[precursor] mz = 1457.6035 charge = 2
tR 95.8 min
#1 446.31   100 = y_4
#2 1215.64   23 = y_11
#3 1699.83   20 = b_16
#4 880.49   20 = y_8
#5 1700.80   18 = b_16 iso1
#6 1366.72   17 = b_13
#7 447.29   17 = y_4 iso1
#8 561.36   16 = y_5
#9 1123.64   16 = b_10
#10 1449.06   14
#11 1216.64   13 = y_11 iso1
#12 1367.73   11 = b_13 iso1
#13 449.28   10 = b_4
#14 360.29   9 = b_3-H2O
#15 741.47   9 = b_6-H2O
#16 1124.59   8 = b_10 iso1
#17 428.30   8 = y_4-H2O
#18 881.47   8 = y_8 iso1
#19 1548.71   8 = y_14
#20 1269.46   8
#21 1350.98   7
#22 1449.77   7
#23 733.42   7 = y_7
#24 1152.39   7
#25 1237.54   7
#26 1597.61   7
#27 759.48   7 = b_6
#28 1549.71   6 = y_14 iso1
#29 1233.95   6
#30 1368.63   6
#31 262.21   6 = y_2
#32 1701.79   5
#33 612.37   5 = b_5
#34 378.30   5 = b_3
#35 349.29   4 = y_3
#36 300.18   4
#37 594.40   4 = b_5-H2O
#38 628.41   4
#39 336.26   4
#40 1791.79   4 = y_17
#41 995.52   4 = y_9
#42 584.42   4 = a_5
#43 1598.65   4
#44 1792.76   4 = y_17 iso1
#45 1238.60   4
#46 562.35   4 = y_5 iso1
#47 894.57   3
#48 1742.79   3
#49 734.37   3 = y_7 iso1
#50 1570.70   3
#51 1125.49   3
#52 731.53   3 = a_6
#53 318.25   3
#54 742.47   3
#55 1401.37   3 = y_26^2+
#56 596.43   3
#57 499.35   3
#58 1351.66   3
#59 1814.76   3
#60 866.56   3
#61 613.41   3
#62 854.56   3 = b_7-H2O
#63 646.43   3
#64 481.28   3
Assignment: LTYAYFIGGDAGDAFDGYDFGDDPSDK with a sodium ion in place of a proton (+21.982 Da); the site is not settled
Confidence: highly likely
Runners-up: n/a
Measured neutral mass: 2913.192 Da

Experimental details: Experimental condition: material: plasma extracellular vesicles. Peptides were generated by digestion with trypsin. Precursors were fragmented using HCD; instrument: Orbitrap Fusion Lumos. Fragment m/z values are accurate only to about 0.5.